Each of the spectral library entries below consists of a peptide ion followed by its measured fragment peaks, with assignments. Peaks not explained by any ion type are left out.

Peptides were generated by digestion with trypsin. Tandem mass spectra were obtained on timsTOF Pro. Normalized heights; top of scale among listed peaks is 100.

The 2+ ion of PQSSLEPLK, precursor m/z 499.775
mass 226.113 i 9 ann b2
mass 313.148 i 24 ann b3
mass 357.245 i 84 ann y3
mass 400.173 i 12 ann b4
mass 468.275 i 22 ann y4-H2O
mass 485.267 i 19 ann a5
mass 486.289 i 21 ann y4
mass 495.248 i 15 ann b5-H2O
mass 513.260 i 15 ann b5
mass 599.369 i 7 ann y5
mass 624.294 i 24 ann b6-H2O
mass 625.284 i 26 ann b6-NH3
mass 642.302 i 71 ann b6
mass 686.407 i 7 ann y6
mass 755.420 i 14 ann y7-H2O
mass 773.430 i 100 ann y7
mass 883.469 i 13 ann y8-H2O
mass 884.465 i 64 ann y8-NH3
mass 901.498 i 47 ann y8
Match confidence: secure, 99%

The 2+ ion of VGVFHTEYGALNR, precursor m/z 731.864
mass 403.233 i 14 ann b4
mass 473.279 i 10 ann y4
mass 512.290 i 15 ann a5
mass 521.755 i 28 ann y9-H2O^2+
mass 530.301 i 30 ann y5
mass 530.755 i 40 ann y9^2+
mass 531.258 i 49 ann b10^2+
mass 540.292 i 30 ann b5
mass 604.290 i 71 ann y10^2+
mass 641.331 i 36 ann b6
mass 682.326 i 10 ann y12^2+
mass 693.361 i 25 ann y6
mass 722.860 i 50 ann p-H2O^2+
mass 723.355 i 57 ann p-NH3^2+
mass 752.362 i 9 ann b7-H2O
mass 822.402 i 50 ann y7
mass 923.446 i 100 ann y8
mass 1060.508 i 66 ann y9
mass 1061.492 i 59 ann b10
Match confidence: secure, 99%

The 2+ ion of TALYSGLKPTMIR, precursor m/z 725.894
mass 233.091 i 10 ann int. TM
mass 286.172 i 10 ann b3
mass 419.236 i 23 ann y3
mass 458.264 i 9 ann y8^2+
mass 501.793 i 13 ann y9^2+
mass 520.280 i 9 ann y4
mass 573.298 i 10 ann b11-H2O^2+
mass 575.282 i 8 ann b6-H2O
mass 583.314 i 24 ann y10^2+
mass 600.315 i 13 ann y5-NH3
mass 617.334 i 100 ann y5
mass 639.861 i 57 ann y11^2+
mass 675.374 i 32 ann y12^2+
mass 688.362 i 15 ann b7-H2O
mass 706.376 i 9 ann b7
mass 745.426 i 47 ann y6
mass 858.526 i 10 ann y7
mass 915.537 i 52 ann y8
mass 1002.574 i 36 ann y9
mass 1165.623 i 14 ann y10
Match confidence: probable, 90%